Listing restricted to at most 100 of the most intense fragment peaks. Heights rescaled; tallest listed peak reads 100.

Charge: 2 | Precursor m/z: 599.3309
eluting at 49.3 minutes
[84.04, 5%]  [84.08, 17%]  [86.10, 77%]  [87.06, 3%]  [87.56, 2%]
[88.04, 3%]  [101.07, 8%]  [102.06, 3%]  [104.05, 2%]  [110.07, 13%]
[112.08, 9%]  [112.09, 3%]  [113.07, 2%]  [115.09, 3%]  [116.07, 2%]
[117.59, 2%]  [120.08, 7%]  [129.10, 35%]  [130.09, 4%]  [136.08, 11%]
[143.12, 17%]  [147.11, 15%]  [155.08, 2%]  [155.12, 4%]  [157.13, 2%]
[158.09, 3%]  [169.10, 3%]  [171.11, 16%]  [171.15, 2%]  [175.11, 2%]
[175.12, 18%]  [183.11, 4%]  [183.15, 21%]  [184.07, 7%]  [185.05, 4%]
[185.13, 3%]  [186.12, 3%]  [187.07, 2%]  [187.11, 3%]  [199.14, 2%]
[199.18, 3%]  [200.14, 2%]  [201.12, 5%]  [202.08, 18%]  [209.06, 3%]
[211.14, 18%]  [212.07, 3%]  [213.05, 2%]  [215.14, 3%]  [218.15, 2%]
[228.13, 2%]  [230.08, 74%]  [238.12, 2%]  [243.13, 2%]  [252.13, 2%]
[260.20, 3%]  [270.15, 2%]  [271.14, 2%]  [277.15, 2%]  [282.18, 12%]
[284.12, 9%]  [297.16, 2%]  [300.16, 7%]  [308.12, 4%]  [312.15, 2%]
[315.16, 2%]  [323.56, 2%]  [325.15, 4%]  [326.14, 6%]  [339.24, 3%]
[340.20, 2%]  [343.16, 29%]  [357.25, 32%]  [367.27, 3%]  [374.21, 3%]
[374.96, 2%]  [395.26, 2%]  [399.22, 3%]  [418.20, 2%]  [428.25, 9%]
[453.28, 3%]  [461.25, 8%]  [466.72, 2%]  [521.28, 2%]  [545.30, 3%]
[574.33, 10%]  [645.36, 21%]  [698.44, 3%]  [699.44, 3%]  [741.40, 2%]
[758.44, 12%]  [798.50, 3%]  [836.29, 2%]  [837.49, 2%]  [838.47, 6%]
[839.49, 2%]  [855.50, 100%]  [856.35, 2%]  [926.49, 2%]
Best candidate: NDIPLALSQAR
Posterior probability: 99%
Mods: none
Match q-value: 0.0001
Protein match: Sirohydrochlorin cobaltochelatase (cbiX, A0A0K2GAX3)
Residues: 78-88
Taxon: Nitrospira moscoviensis
Precursor neutral mass: 1196.647 Da
Residues whose order the peaks leave open: N1-D2, Q9-A10
Peak identities: 855.50 (y8) | 86.10 (L/I immonium) | 230.08 (b2) | 343.16 (b3) | 183.15 (int. IP-CO) | 645.36 (y6) | 211.14 (int. IP) | 202.08 (a2) | 175.12 (y1) | 758.44 (y7) | 282.18 (int. PLA) | 574.33 (y5) | 428.25 (y8++) | 101.07 (Q immonium) | 461.25 (y4) | 326.14 (b3-NH3) | 838.47 (y8-NH3) | 201.12 (int. LS) | 84.04 (Q-NH3 immonium) | 325.15 (b3-H2O) | 183.11 (int. LS-H2O) | 185.13 (int. LA) | 158.09 (y1-NH3) | 112.09 (R-NH3 immonium) | 212.07 (b2-H2O) | 88.04 (D immonium) | 374.21 (y3) | 87.06 (a1) | 315.16 (a3) | 837.49 (y8-H2O) | 395.26 (int. IPLA) | 213.05 (b2-NH3) | 157.13 (int. LA-CO)

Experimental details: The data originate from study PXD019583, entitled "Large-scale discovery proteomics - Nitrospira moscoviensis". Taxonomy: Nitrospira moscoviensis. The sample: run type: fraction series; strain: M-1; genome: NZ_CP011801.1; material: cells; medium: NOB mineral salts medium with nitrite; setting: membrane bioreactor, steady state; extract: soluble protein fraction, high pH reversed-phase fractionated; fraction: high pH fraction 4. The enzyme used for digestion was trypsin. Source instrument: Q Exactive.